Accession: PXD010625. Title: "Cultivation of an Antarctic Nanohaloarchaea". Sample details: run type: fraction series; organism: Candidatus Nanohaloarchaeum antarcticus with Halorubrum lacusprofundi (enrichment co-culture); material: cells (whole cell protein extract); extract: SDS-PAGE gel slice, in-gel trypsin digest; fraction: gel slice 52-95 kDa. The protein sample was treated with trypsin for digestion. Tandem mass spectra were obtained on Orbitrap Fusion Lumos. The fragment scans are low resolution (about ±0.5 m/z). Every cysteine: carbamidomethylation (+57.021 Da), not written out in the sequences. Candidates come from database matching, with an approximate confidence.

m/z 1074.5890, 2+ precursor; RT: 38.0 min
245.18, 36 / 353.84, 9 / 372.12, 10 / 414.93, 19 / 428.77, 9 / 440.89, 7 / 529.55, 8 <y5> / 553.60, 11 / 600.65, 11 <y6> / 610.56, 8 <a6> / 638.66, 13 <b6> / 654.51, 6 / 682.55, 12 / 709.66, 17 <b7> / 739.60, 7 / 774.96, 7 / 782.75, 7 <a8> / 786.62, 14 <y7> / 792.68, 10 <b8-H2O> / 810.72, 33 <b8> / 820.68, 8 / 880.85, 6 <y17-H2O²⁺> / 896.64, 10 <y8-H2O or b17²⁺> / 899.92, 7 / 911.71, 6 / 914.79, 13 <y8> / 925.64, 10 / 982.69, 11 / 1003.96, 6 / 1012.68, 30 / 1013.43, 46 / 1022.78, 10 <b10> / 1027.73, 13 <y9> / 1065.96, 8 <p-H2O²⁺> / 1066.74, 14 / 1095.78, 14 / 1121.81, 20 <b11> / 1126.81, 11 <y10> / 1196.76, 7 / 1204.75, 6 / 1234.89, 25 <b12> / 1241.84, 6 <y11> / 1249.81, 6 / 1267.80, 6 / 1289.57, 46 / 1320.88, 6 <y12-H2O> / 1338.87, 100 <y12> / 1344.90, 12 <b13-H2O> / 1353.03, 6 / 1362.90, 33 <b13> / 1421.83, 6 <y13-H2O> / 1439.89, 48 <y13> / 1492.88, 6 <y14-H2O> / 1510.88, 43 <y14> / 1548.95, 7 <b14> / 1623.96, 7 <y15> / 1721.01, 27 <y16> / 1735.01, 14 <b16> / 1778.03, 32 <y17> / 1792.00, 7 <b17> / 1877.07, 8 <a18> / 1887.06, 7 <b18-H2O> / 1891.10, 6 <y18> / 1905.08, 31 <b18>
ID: KEIGPIATPDVIQWADGLPK
How sure: very strong, 99%
PTMs: none; Chemical formula: C99H158N24O29; Monoisotopic mass: 2147.1627 Da; Intensity explained: 64%; Bonds covered: 17 of 19; Measured neutral mass: 2147.163 Da; Order not shown by the fragments: K1-E2, P19-K20